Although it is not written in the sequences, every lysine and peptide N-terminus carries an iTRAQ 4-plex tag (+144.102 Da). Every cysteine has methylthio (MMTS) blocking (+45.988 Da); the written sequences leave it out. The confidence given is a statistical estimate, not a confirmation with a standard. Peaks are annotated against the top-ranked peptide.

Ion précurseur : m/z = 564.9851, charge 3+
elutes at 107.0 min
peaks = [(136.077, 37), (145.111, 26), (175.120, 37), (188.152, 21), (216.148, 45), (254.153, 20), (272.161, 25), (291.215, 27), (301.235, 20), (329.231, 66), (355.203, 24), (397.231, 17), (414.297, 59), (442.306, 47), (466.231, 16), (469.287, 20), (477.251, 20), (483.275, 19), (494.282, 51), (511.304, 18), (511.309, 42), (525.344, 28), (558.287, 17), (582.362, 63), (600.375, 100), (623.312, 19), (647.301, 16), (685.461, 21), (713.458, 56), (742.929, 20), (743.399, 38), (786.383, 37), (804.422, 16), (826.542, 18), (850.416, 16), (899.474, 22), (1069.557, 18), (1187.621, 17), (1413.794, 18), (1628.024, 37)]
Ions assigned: [(175.120, "y_1 +R"), (216.148, "b_1 +A"), (329.231, "b_2 +L"), (442.306, "b_3 +L"), (600.375, "b_5 +TG"), (713.458, "b_6 +L"), (826.542, "b_7 +L"), (511.304, "y_4-CH4SO"), (558.287, "y_4-NH3"), (525.344, "b_4-H2O"), (582.362, "b_5-H2O"), (188.152, "a_1"), (301.235, "a_2"), (685.461, "a_6"), (136.077, "imm. Y")]
Leading candidate: ALLTGLLYEPM[Oxidation]RR
Posterior probability: 99%
Theoretical neutral mass: 1691.9514 Da
Bond coverage: 7 of 12
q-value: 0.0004
Protein match: Uncharacterized protein (DN052_07885, A0A2W1K320)
Precursor neutral mass: 1691.933 Da
Order not shown by the fragments: T4-G5, Y8-R12

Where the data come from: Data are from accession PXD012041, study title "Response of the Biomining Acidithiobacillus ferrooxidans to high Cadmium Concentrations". The sample was obtained from Acidithiobacillus ferrooxidans ATCC 53993. Experimental condition: strain: ATCC 53993; material: cells; itraq mix: control (114), adapted to 100 mM CdSO4 (115), 60 min shock in 75 mM CdSO4 (116). The proteins had been digested by trypsin. Instrument | TripleTOF 5600.